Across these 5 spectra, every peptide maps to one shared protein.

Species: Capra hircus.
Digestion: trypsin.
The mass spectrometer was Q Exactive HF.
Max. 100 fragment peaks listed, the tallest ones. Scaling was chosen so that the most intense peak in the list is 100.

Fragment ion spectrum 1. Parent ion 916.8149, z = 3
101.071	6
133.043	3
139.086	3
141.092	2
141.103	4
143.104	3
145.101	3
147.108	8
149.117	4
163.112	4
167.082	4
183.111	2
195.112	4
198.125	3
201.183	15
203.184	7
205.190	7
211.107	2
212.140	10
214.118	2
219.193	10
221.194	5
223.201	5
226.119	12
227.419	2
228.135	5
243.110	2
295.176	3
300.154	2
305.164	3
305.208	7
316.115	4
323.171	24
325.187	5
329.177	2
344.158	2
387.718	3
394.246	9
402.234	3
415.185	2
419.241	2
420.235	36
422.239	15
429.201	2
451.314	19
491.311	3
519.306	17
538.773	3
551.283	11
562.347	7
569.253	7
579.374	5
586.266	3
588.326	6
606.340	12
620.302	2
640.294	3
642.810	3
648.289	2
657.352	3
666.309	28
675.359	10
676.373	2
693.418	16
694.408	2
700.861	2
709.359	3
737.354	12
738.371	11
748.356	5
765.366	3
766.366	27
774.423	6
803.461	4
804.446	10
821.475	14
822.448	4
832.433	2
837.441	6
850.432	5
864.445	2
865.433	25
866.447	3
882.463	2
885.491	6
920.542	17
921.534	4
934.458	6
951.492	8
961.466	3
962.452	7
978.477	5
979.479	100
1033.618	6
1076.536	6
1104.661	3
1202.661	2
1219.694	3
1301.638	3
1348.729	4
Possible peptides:
- (itraq8)-DVSC(cam)VNPPQVEN(deam)AIVQNQK(itraq8), probability 98%
Assignments: 979.479 -> b_6; 420.235 -> b_1; 666.309 -> internal-PPQVEN(deam); 766.366 -> b_4; 865.433 -> b_5; 323.171 -> internal-PPQ; 451.314 -> y_1; 519.306 -> b_2; 920.542 -> y_5; 693.418 -> y_3; 422.239 -> internal-PPQV; 821.475 -> y_4; 226.119 -> internal-PQ; 606.340 -> b_3; 738.371 -> a_4; 551.283 -> internal-PPQVE; 804.446 -> y_4-NH3; 305.208 -> intact tag; 569.253 -> internal-PQVEN(deam); 562.347 -> y_2-NH3; 962.452 -> b_6-NH3; 837.441 -> a_5; 101.071 -> imm(Q); 1076.536 -> b_7; 1033.618 -> y_6; 885.491 -> y_13(2+); 588.326 -> b_3-H2O; 579.374 -> y_2; 325.187 -> internal-PQV; 228.135 -> internal-QV; 748.356 -> b_4-H2O; 1348.729 -> y_9; 803.461 -> y_4-H2O; 195.112 -> internal-PP; 1301.638 -> b_9; 491.311 -> a_2; 133.043 -> imm(C(cam)); 640.294 -> internal-PQVEN(deam)A; 961.466 -> b_6-H2O; 1219.694 -> y_8; 198.125 -> internal-PQ-CO; 1104.661 -> y_7; 214.118 -> internal-VN; 300.154 -> internal-N(deam)AI; 243.110 -> internal-QN; 1202.661 -> y_8-NH3

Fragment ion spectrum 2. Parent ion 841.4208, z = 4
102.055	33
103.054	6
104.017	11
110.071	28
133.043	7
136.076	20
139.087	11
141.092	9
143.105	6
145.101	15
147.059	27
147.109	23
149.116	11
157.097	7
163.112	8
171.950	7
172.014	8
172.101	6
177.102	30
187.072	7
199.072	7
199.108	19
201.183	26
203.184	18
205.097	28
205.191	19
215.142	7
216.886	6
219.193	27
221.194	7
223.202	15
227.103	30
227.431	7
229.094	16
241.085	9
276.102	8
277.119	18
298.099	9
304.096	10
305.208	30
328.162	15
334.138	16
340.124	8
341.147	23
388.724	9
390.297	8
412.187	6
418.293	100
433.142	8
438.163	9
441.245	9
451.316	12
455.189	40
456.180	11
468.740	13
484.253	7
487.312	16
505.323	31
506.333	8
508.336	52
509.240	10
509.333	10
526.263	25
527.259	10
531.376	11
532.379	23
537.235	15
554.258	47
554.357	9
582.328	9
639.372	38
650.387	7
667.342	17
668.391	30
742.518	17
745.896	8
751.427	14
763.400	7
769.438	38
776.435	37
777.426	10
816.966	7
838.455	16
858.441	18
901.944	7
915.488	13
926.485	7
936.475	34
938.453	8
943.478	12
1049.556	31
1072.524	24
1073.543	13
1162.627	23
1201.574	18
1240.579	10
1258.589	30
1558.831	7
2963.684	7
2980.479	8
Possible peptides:
- (itraq8)-LSYTC(pam)EEGFEIPENNVIIC(cam)HMGK(itraq8), probability 90%
Assignments: 418.293 -> b_1; 508.336 -> y_2; 554.258 -> internal-PENNV; 455.189 -> internal-PENN; 639.372 -> y_3; 769.438 -> b_4; 776.435 -> y_4; 936.475 -> y_5; 102.055 -> imm(E); 1049.556 -> y_6; 505.323 -> b_2; 668.391 -> b_3; 1258.589 -> b_8; 110.071 -> imm(H); 1072.524 -> b_6; 1162.627 -> y_7; 341.147 -> internal-PEN; 136.076 -> imm(Y); 858.441 -> y_12(2+); 1201.574 -> b_7; 667.342 -> internal-PENNVI; 334.138 -> internal-EGF; 487.312 -> b_2-H2O; 328.162 -> internal-NNV; 751.427 -> b_4-H2O; 915.488 -> a_5; 468.740 -> y_5(2+); 943.478 -> b_5; 451.316 -> y_1; 1240.579 -> b_8-H2O; 388.724 -> y_4(2+); 441.245 -> internal-NNVI; 390.297 -> a_1; 650.387 -> b_3-H2O; 133.043 -> imm(C(cam))

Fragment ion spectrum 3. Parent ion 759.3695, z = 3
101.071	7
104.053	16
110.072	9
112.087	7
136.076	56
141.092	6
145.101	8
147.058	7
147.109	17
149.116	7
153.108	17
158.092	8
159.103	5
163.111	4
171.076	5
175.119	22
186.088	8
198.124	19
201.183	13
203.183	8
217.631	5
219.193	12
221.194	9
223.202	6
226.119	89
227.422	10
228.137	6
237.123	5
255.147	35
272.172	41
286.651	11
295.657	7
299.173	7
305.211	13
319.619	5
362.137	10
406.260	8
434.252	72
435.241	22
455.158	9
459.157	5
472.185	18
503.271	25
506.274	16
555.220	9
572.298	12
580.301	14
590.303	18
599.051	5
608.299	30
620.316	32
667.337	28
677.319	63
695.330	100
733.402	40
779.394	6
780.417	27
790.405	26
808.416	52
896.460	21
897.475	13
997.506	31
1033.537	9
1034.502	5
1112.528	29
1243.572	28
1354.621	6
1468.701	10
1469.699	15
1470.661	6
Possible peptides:
- (itraq8)-EC(pam)SIPQMDTYLNAYPR, probability 90%
Assignments: 695.330 -> b_3; 226.119 -> internal-PQ; 434.252 -> b_1; 677.319 -> b_3-H2O; 136.076 -> imm(Y); 808.416 -> b_4; 272.172 -> y_2; 733.402 -> y_6; 255.147 -> y_2-NH3; 620.316 -> y_5; 997.506 -> y_8; 608.299 -> b_2; 1112.528 -> y_9; 667.337 -> a_3; 1243.572 -> y_10; 780.417 -> a_4; 790.405 -> b_4-H2O; 175.119 -> y_1; 435.241 -> y_3; 896.460 -> y_7; 198.124 -> internal-PQ-CO; 472.185 -> internal-PQMD; 506.274 -> y_4; 104.053 -> imm(M); 1469.699 -> y_12 isotope; 580.301 -> a_2; 305.211 -> intact tag; 1468.701 -> y_12; 1033.537 -> b_6; 406.260 -> a_1; 158.092 -> y_1-NH3; 186.088 -> internal-NA; 299.173 -> internal-LNA; 112.087 -> imm(R-NH3); 101.071 -> imm(Q); 1354.621 -> y_11-NH3

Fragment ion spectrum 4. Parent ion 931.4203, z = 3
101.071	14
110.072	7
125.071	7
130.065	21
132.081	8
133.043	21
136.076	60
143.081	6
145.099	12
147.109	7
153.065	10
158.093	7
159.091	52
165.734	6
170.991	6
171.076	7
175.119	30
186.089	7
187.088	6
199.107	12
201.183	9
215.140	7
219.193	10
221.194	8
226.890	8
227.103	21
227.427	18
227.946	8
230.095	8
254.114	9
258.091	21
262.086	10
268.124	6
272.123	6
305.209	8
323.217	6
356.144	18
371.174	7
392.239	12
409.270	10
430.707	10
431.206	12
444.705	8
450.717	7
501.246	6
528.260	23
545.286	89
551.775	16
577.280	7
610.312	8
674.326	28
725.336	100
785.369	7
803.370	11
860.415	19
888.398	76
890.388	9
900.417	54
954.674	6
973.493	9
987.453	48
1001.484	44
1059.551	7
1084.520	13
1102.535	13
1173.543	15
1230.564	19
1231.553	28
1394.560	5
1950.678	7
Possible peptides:
- (itraq8)-SW(diox)DYLTC(cam)TAQGWSPEEPC(cam)LR, probability 90%
Assignments: 725.336 -> b_3; 545.286 -> y_4; 888.398 -> b_4; 136.076 -> imm(Y); 900.417 -> y_7; 159.091 -> imm(W); 987.453 -> y_8; 1001.484 -> b_5; 175.119 -> y_1; 674.326 -> y_5; 528.260 -> y_4-NH3; 227.103 -> internal-PE; 133.043 -> imm(C(cam)); 258.091 -> internal-PC(cam); 1230.564 -> y_10; 356.144 -> internal-PEE; 1173.543 -> y_9; 101.071 -> imm(Q); 1102.535 -> b_6; 1084.520 -> b_6-H2O; 199.107 -> internal-PE-CO; 392.239 -> b_1; 431.206 -> y_3-NH3; 803.370 -> y_6; 262.086 -> internal-TC(cam); 973.493 -> a_5; 305.209 -> intact tag; 230.095 -> internal-PC(cam)-CO; 610.312 -> b_2; 785.369 -> y_6-H2O; 158.093 -> y_1-NH3; 215.140 -> internal-LT; 371.174 -> internal-PC(cam)L; 450.717 -> y_7(2+)

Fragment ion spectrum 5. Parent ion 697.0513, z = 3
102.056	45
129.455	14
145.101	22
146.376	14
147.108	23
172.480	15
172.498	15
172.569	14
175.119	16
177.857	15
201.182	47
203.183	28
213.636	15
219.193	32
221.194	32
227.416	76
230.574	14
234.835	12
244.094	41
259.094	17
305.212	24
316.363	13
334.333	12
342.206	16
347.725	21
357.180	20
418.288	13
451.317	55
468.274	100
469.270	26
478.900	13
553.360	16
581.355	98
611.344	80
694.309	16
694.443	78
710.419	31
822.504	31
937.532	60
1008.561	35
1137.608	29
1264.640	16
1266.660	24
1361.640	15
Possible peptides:
- (itraq8)-YLIQDAEEIVC(cam)K(itraq8), probability 99%
Assignments: 468.274 -> b_1; 581.355 -> b_2; 611.344 -> y_2; 694.443 -> b_3; 937.532 -> b_5; 451.317 -> y_1; 102.056 -> imm(E); 244.094 -> internal-QD; 1008.561 -> b_6; 822.504 -> b_4; 710.419 -> y_3; 1137.608 -> b_7; 305.212 -> intact tag; 1266.660 -> b_8; 259.094 -> internal-EE; 553.360 -> a_2

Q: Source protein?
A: Complement factor H (CFH, A0A452FF76).

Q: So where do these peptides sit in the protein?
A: SWDYLTCTAQGWSPEEPCLR (366-385), ECSIPQMDTYLNAYPR (566-581), YLIQDAEEIVCK (843-854), LSYTCEEGFEIPENNVIICHMGK (905-927), DVSCVNPPQVENAIVQNQK (1053-1071).

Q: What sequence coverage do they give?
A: 7% coverage, from 90 of 1236 residues.